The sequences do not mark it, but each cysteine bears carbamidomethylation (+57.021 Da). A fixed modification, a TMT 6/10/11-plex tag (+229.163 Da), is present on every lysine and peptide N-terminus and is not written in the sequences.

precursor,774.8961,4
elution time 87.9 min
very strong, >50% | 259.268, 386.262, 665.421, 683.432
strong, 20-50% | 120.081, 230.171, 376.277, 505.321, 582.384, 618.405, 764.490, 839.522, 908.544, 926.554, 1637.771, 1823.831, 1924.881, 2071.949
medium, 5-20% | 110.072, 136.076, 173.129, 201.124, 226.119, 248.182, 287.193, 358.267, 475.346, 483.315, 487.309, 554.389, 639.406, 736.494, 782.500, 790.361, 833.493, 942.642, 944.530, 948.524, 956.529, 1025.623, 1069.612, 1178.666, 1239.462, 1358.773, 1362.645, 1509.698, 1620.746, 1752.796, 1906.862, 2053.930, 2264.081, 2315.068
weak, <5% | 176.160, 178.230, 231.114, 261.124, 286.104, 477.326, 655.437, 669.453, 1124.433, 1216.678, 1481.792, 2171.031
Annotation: 376.277 is y1 +K, 505.321 is y2 +E, 618.405 is y3 +I, 833.493 is y5 +SQ, 948.524 is y6 +D, 1362.645 is y9 +YND(+21.98), 1509.698 is y10 +F, 1637.771 is y11 +Q, 1752.796 is y12 +D, 1823.831 is y13 +A, 1924.881 is y14 +T, 2071.949 is y15 +F, 2171.031 is y16 +V, 2315.068 is y18 +GS, 287.193 is b1 +G, 386.262 is b2 +V, 483.315 is b3 +P, 582.384 is b4 +V, 683.432 is b5 +T, 782.500 is b6 +V, 839.522 is b7 +G, 926.554 is b8 +S, 1025.623 is b9 +V, 2264.081 is b19, 487.309 is y2-H2O, 1620.746 is y11-NH3, 1906.862 is y14-H2O, 2053.930 is y15-H2O, 665.421 is b5-H2O, 764.490 is b6-H2O, 908.544 is b8-H2O, 358.267 is a2, 554.389 is a4, 655.437 is a5, 173.129 is int VT-CO, 201.124 is int VT, 120.081 is immonium F, 136.076 is immonium Y, 230.171 is whole tag
Peptide candidates:
1. GVPVTVGSVFTADQFYNDDSQIEK plus a sodium ion in place of a proton (+21.982 Da), site not determined - strong, 90%
Organism: Bacillus subtilis

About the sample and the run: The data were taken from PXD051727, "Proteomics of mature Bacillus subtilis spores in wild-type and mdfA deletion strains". The sample under study is from Bacillus subtilis PY79. Sample conditions: strain: PY79; material: mature spores; extract: high pH reversed-phase peptide fraction; fraction: 4. Protease used: trypsin. Instrument used: Orbitrap Fusion.